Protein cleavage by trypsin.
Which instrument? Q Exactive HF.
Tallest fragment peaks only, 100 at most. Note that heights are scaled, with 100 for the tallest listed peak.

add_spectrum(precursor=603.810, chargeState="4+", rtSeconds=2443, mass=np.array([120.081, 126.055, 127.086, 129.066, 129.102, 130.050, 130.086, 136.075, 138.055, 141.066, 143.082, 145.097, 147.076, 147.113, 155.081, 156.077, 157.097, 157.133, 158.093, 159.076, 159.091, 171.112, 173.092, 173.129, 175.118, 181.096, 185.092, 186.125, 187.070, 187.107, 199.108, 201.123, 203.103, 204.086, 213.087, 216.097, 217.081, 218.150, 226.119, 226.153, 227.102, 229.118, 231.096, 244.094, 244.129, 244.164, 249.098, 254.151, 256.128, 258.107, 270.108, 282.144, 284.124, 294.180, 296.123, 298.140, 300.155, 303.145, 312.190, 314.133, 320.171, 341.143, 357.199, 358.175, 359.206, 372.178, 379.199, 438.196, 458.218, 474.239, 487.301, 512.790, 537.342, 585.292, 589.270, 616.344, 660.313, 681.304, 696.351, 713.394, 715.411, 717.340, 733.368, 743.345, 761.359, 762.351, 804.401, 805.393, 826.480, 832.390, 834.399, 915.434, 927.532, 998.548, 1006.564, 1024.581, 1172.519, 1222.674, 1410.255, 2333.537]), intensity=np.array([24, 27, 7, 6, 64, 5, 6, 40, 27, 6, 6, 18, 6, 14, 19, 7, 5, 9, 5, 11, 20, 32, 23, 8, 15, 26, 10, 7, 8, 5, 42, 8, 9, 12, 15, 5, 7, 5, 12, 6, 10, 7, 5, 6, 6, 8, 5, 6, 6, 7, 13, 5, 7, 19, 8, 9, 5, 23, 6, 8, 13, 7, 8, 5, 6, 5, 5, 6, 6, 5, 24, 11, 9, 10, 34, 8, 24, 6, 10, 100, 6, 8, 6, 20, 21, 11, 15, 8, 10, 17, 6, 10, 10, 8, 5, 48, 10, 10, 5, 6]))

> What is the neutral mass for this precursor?
2411.211 Da, where the mass equals 4 times (m/z − 1.00728).

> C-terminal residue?
K = lysine.

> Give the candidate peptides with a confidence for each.
YRPGDATATAADPTPTLPESRPK, very high, 99%

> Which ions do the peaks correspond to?
y1-H2O at 129.10 | y1-NH3 at 130.09 | imm. Y at 136.08 | y1 at 147.11 | int(ATA-H2O) at 226.12 | y2-H2O at 226.15 | int(GDA) at 244.09 | int(ATA) at 244.13 | y2 at 244.16 | int(AAD) at 258.11 | int(PGD) at 270.11 | int(TPT-H2O) at 282.14 | int(ADP) at 284.12 | int(PTL-H2O) at 294.18 | int(DPT-H2O) at 296.12 | int(TPT) at 300.16 | b2-NH3 at 303.15 | int(PTL) at 312.19 | int(DPT) at 314.13 | b2 at 320.17 | int(PGDA) at 341.14 | y6 2+ at 357.20 | b7-H2O 2+ at 372.18 | b9-H2O 2+ at 458.22 | b4 at 474.24 | y4 at 487.30 | y9 2+ at 512.79 | b5 at 589.27 | y5 at 616.34 | b6 at 660.31 | y13-NH3 2+ at 696.35 | y6 at 713.39 | b15 2+ at 743.35 | b7 at 761.36 | a8 at 804.40 | y7 at 826.48 | b8 at 832.39 | b9-H2O at 915.43 | y8 at 927.53 | y9-H2O at 1006.56 | y9 at 1024.58 | b12-H2O at 1172.52 | y11 at 1222.67

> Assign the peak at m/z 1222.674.
m/z 1222.674 is assigned as y11, that is, the last 11 residues (PTPTLPESRPK), charge 1+.

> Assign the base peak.
The peak at m/z 713.394 comes from y6, that is, the last 6 residues (PESRPK), charge 1+.

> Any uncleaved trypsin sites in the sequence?
No missed cleavages.